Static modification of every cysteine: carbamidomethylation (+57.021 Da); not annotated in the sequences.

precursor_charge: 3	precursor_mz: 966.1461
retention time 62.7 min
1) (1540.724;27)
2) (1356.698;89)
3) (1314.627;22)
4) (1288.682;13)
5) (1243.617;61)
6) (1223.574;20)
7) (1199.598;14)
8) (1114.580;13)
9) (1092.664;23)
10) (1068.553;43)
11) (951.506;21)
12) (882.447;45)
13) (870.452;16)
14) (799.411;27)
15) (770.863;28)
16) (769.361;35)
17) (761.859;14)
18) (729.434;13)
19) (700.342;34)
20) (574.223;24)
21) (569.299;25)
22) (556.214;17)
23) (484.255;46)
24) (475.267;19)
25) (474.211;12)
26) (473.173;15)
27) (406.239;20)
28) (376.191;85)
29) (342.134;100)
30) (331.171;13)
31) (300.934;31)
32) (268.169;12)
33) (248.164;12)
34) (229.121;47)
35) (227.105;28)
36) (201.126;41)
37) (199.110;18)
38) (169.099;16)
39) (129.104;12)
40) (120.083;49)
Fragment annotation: imm(F) 120.08, y1-H2O+ 129.10, internal PA 169.10, internal TP 199.11, a2+ 201.13, internal PE 227.11, b2+ 229.12, y2+ 248.16, internal PAV 268.17, internal PED 342.13, b3+ 376.19, y4+ 406.24, internal PEDM 473.17, y9++ 484.26, y5+ 569.30, internal PEDMT 574.22, y6+ 700.34, y14-H2O++ 761.86, internal PEHLYE 769.36, y14++ 770.86, y7+ 799.41, y8+ 870.45, b8+ 951.51, y10+ 1068.55, b9+ 1114.58, y11+ 1199.60, b10+ 1243.62, y12+ 1314.63, b11+ 1356.70, y14+ 1540.72
Sequence: DLFVPEHLYELPEDMTPAVMYSATK - very strong, 99%
Modified residues: none | Formula: C132H198N28O41S2 | Precursor mass error: +15.7 ppm | Share of listed intensity explained: 83% | Bond coverage: 16 of 24 | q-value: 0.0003 | Taxon: Carnobacterium maltaromaticum | Order not shown by the fragments: D1-L2, V4-L8, P12-E13, S22-A23, T24-K25

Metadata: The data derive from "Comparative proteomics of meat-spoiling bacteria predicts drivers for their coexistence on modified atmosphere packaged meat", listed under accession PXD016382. The enzyme used for digestion was trypsin. Instrument and fragmentation method: Q Exactive HF-X, HCD.